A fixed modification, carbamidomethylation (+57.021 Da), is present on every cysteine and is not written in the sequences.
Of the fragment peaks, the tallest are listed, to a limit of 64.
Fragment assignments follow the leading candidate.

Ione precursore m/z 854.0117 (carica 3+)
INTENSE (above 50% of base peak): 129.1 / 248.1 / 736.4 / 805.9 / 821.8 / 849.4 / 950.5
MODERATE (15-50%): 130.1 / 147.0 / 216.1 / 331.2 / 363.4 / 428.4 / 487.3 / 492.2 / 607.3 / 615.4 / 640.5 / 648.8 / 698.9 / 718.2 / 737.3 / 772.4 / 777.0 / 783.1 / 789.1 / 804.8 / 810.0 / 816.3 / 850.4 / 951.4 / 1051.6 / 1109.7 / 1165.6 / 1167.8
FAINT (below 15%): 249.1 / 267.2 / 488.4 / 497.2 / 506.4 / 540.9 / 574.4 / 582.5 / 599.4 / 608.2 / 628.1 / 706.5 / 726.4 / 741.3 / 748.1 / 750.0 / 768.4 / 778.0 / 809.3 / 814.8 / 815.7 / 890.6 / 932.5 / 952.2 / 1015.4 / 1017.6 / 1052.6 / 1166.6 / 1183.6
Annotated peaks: {"y1 +K": 147.0, "y2 +T": 248.1, "y4 +ED": 492.2, "y5 +D": 607.3, "y6 +E": 736.4, "y7 +I": 849.4, "y8 +T": 950.5, "y9 +T": 1051.6, "y10 +N": 1165.6, "b2 +KS": 216.1, "b3 +D": 331.2, "b5 +GV": 487.3, "b6 +K": 615.4, "b14(2+)": 805.9, "y1-H2O": 129.1, "b7-H2O": 726.4, "b13-H3PO4(2+)": 706.5, "precursor-H3PO4(3+)": 821.8, "y5+i": 608.2, "y6+i": 737.3, "y7+i": 850.4, "y8+i": 951.4, "y9+i": 1052.6, "y10+i": 1166.6}
Peptide candidates:
#1 KSDGVKESS[Phospho]ES[Phospho]TNTTIEDEDTK [0.30]
#2 KSDGVKES[Phospho]S[Phospho]ESTNTTIEDEDTK [0.20]
#3 KSDGVKES[Phospho]SES[Phospho]TNTTIEDEDTK [0.15]
#4 KSDGVKESSES[Phospho]T[Phospho]NTTIEDEDTK [0.10]
Positional isomers that this scan does not fully resolve.

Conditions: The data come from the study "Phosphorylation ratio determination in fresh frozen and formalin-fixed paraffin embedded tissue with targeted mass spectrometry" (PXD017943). The sample was prepared from Homo sapiens. Conditions of this sample: material: fresh frozen brain tissue; clinical group: normal brain. Spectra from Orbitrap Fusion Lumos. The fragment scans are low resolution (about ±0.5 m/z).